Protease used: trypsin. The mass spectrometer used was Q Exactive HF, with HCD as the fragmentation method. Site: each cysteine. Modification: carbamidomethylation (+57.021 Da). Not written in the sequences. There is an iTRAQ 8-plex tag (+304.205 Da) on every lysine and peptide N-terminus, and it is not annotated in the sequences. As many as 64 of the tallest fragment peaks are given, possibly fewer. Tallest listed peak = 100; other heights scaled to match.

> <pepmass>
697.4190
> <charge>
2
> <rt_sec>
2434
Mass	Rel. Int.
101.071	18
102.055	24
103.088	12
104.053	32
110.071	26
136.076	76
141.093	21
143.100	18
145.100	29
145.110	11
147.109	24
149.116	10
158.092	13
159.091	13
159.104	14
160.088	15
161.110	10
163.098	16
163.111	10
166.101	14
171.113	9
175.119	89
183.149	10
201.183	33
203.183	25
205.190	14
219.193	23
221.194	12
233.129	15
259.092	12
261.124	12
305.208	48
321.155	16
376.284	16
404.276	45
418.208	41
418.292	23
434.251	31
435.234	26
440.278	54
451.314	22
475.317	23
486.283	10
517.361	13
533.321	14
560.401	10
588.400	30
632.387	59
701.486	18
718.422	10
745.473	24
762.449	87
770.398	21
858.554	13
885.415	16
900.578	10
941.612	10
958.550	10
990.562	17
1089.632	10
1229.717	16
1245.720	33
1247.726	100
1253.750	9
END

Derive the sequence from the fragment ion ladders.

The neutral mass of the precursor (m/z 697.4190, 2+) is 1392.823 Da.

Starting from water plus a proton (19.018), the y series reads from the C-terminus:
y1 175.119: +156.101 = R
y3 435.234: +260.115 = a gap that may be L/I + M(+15.99), or P + Y (this step gives no order)
y? 762.449: +327.215 = residues left unassigned
y? 990.562: +228.113 = a gap that may be D + L/I, or E + V, or M + P (this step gives no order)
Spacing between the final y ion and MH+: 403.27 = V with the terminal +304.21

Reading from the N-terminal end, the b series starts at a proton (1.007):
b1 404.276: +403.269 = V with the terminal +304.21
b2 517.361: +113.085 = L/I
b3 632.387: +115.026 = D
b4 745.473: +113.086 = L/I
b5 858.554: +113.081 = L/I

Across the two ladders, b 858.554 to the complement of y 435.234: 101.05 = T

Combined: VLDLLT[260.115 Da]R. These steps give only the mass of each gap. Each L may be isoleucine.

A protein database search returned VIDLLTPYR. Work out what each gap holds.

- PY: calculated 260.116, observed 260.115
Its calculated mass is 1392.828 Da, and the precursor gives 1392.823.

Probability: 0.99
Annotation: 175.119: y1, 762.449: y6, 136.076: immonium Y, 632.387: b3, 404.276: b1, 418.208: y3-NH3, 435.234: y3, 745.473: b4, 990.562: y8, 376.284: a1, 321.155: y2-NH3, 858.554: b5, 158.092: y1-NH3, 517.361: b2, 941.612: b6-H2O